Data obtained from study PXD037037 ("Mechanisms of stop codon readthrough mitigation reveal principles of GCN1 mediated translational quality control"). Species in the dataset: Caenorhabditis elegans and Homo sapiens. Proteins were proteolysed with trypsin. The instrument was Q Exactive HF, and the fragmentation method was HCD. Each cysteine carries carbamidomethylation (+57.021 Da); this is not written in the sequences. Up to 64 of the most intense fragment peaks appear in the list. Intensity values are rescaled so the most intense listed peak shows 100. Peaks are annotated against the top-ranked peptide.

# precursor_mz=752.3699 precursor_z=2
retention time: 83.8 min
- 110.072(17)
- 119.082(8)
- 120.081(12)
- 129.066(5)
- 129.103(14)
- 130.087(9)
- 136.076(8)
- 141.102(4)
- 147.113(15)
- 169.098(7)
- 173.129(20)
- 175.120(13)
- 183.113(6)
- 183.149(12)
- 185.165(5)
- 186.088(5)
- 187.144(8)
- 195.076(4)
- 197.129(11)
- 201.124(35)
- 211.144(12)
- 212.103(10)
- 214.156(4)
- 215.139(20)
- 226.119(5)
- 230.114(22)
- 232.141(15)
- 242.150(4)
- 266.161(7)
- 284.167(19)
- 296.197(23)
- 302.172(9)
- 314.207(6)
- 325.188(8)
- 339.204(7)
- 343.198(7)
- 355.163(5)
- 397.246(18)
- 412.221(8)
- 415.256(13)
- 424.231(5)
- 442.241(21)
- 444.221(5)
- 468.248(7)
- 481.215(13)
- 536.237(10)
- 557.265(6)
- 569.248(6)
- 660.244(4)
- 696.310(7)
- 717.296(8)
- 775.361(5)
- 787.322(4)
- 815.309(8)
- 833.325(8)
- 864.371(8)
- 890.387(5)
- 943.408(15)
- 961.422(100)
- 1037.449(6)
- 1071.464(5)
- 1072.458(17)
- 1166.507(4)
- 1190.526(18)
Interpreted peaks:
mz,ion
110.072,imm H
120.081,imm F
129.103,y1-H2O
130.087,y1-NH3
147.113,y1
173.129,a2
183.113,b2-H2O
187.144,internal IT-CO
197.129,internal IT-H2O
201.124,b2
212.103,internal TQ-H2O
215.139,internal IT
226.119,internal QP
230.114,internal TQ
266.161,y2-H2O
296.197,b3-H2O
302.172,internal SIT
314.207,b3
325.188,internal ITQ-H2O
343.198,internal ITQ
397.246,b4-H2O
415.256,b4
424.231,y4-H2O
442.241,y4
481.215,y8++
536.237,y9-H2O++
557.265,y5
717.296,y6
864.371,y7
943.408,y8-H2O
961.422,y8
1071.464,y9-H2O
1072.458,y9-NH3
1190.526,y10
Shortlist:
1. LSITQPFCDGTHK, secure
Modified residues: only the fixed ones
Chemical formula: C65H102N18O21S
Theoretical neutral mass: 1502.7188 Da
Backbone bonds with an ion: 9 of 12
Protein: Iron-binding zinc finger CDGSH type domain-containing protein (cisd-3.2, Q9BKQ9)
Protein's organism: Caenorhabditis elegans
Observed mass: 1502.725 Da
Residues whose order the peaks leave open: L1-S2, G10-H12